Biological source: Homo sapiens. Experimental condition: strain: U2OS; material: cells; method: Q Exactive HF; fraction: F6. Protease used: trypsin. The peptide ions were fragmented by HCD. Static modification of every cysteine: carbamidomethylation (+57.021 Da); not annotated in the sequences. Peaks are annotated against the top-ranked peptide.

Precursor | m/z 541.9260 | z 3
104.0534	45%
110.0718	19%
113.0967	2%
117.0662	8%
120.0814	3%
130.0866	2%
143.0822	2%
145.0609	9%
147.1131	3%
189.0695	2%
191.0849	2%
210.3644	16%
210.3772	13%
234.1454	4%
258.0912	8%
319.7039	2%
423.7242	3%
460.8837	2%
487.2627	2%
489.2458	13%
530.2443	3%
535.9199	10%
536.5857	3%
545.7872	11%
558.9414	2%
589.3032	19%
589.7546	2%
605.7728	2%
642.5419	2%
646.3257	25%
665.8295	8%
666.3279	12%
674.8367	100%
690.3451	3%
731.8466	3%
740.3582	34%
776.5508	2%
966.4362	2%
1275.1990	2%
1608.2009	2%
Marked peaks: 147.1131 (y1); 234.1454 (y2); 690.3451 (y7); 423.7242 (y8^2); 489.2458 (y9^2); 545.7872 (y10^2); 589.3032 (y11^2); 646.3257 (y12^2); 674.8367 (y13^2); 740.3582 (y14^2); 145.0609 (b2); 130.0866 (y1-17); 665.8295 (y13-18^2); 666.3279 (y13-17^2); 731.8466 (y14-17^2); 258.0912 (b3-18); 117.0662 (a2); 535.9199 (p-18^3); 189.0695 (internal MG); 104.0534 (immonium M)
Sequence: GSMGNSIMRPNSSASK (0.99)
Formula: C63H110N22O24S2; Theoretical neutral mass: 1622.7505 Da; Protein's organism: Homo sapiens; Measured neutral mass: 1622.756 Da; Order taken from the database: G1-S2, P10-A14